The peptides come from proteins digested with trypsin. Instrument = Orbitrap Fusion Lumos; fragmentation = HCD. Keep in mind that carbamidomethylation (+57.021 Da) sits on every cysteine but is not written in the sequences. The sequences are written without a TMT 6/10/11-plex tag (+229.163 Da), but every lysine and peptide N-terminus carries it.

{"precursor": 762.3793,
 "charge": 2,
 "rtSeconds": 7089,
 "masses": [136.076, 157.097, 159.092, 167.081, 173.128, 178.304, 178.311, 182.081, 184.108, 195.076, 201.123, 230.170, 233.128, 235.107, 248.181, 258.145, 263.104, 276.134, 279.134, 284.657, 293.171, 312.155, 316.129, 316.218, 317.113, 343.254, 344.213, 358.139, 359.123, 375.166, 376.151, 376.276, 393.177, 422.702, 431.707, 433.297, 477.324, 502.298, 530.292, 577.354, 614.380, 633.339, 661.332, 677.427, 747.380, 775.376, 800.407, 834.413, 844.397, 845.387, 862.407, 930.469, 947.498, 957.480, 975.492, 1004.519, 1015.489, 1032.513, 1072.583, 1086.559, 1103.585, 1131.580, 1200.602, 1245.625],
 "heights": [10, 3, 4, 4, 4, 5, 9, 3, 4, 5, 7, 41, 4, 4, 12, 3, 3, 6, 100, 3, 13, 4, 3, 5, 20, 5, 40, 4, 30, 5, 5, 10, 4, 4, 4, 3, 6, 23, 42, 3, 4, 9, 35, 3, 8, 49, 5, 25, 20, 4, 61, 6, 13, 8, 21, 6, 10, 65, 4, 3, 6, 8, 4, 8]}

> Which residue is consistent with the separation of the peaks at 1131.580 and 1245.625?
Taking the difference yields 114.045, in agreement with asparagine (N), residue mass 114.043.

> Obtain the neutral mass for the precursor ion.
1522.744 Da, obtained as 2 × (m/z − 1.00728).

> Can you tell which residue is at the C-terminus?
Tyrosine, i.e. Y.

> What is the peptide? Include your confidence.
NWMNSLGVNPY
How sure: 0.99

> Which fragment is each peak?
136.076 = immonium Y, 157.097 = int. GV, 159.092 = immonium W, 173.128 = int. SL-CO, 182.081 = y1, 201.123 = int. SL, 230.170 = whole tag, 258.145 = int. SLG, 279.134 = y2, 316.218 = a1, 344.213 = b1, 375.166 = y3-H2O, 376.151 = y3-NH3, 393.177 = y3, 502.298 = a2, 530.292 = b2, 633.339 = a3, 661.332 = b3, 747.380 = a4, 775.376 = b4, 834.413 = a5, 844.397 = b5-H2O, 845.387 = b5-NH3, 862.407 = b5, 947.498 = a6, 957.480 = b6-H2O, 975.492 = b6, 1004.519 = a7, 1015.489 = b7-NH3, 1032.513 = b7, 1103.585 = a8, 1131.580 = b8, 1245.625 = b9